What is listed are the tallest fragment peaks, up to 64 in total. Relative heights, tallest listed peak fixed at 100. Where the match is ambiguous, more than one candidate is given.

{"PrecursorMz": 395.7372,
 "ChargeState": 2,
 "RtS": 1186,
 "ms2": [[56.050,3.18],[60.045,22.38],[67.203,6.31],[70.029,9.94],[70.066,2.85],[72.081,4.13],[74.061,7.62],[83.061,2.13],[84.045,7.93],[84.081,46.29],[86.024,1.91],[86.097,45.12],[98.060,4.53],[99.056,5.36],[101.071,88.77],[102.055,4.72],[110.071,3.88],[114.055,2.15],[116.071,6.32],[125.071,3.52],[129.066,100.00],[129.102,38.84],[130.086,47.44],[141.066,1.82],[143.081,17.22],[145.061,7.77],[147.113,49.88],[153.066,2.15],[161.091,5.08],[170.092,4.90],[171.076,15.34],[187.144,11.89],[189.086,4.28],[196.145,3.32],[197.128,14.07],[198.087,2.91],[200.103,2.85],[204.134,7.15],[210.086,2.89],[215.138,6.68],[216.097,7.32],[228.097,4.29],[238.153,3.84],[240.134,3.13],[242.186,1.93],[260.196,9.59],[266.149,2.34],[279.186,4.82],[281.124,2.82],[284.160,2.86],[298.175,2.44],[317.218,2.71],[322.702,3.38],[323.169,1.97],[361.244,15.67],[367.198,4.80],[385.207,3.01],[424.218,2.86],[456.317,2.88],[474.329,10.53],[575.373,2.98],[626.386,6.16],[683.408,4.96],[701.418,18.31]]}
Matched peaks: {"y1": 147.113, "y2": 260.196, "y3": 361.244, "y4": 474.329, "y5": 575.373, "b2": 129.066, "b3": 216.097, "y1-H2O": 129.102, "y1-NH3": 130.086, "y2-H2O": 242.186, "y4-H2O": 456.317, "y5-H2O++": 279.186, "y6-H2O++": 322.702, "y7-H2O": 701.418, "b3-H2O": 198.087, "a2": 101.071, "int GS": 145.061, "int ST-CO": 161.091, "int ST-H2O": 171.076, "int TL-CO": 187.144, "int ST": 189.086, "int TL-H2O": 197.128, "int TL": 215.138, "imm S": 60.045, "imm T": 74.061, "imm K-NH3": 84.081, "imm L/I": 86.097}
Likeliest peptide: AGSTLTIK
Conf.: secure, 99%
PTMs: none; Formula: C34H63N9O12; Precursor error: +0.3 ppm; Intensity explained: 79%; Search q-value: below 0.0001; Protein: FeS assembly ATPase SufC (sufC, A0A0B6A9V2); Organism: Priestia megaterium; Residues the ladder does not order: A1-G2

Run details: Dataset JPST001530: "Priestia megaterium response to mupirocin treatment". Species: Priestia megaterium NBRC 15308 = ATCC 14581. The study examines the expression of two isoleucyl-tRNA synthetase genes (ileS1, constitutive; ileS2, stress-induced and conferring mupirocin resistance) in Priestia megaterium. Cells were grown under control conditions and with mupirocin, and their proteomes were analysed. Recorded for this sample: strain: NBRC 15308 (ATCC 14581). Protein cleavage by trypsin. Instrument: Q Exactive.